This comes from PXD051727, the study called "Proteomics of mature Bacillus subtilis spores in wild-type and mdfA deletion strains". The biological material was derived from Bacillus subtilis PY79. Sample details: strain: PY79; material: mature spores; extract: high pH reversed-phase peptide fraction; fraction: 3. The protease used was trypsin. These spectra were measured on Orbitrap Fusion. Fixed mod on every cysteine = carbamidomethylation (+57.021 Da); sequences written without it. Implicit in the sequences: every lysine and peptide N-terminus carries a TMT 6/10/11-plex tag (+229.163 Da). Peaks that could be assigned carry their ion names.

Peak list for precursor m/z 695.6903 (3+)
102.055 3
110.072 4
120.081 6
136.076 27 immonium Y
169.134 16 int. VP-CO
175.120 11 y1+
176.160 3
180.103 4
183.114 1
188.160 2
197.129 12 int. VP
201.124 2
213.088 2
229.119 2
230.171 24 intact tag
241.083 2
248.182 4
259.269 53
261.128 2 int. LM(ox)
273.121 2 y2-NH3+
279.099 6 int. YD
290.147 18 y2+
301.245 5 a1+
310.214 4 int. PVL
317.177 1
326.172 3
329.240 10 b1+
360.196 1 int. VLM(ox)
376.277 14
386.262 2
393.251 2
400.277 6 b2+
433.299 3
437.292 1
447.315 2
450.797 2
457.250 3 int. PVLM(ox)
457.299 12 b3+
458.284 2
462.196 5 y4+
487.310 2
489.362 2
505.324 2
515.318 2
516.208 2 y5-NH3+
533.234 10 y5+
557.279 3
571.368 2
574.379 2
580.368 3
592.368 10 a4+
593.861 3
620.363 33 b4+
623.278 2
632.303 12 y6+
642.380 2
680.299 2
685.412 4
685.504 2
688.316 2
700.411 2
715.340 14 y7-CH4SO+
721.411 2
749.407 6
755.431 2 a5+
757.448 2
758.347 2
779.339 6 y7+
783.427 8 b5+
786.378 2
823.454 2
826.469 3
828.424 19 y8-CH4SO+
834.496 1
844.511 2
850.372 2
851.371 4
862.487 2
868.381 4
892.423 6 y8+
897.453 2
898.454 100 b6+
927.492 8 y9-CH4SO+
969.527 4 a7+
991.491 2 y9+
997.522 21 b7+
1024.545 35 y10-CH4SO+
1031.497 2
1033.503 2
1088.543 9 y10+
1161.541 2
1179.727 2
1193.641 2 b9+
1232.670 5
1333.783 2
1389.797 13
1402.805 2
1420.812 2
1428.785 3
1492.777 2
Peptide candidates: {"VAGYYDVPVLM(ox)VAGDDR": "confident"}
Modified residues: oxidation on M11
Chemical formula: C90[13C]4H146N21[15N]O29S
Precursor error: +1.9 ppm
Explained intensity: 67%
Bond coverage: 15 of 16
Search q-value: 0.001
Neutral mass: 2084.049 Da
Termini: one end was not made by the enzyme
Order taken from the database: G14-D15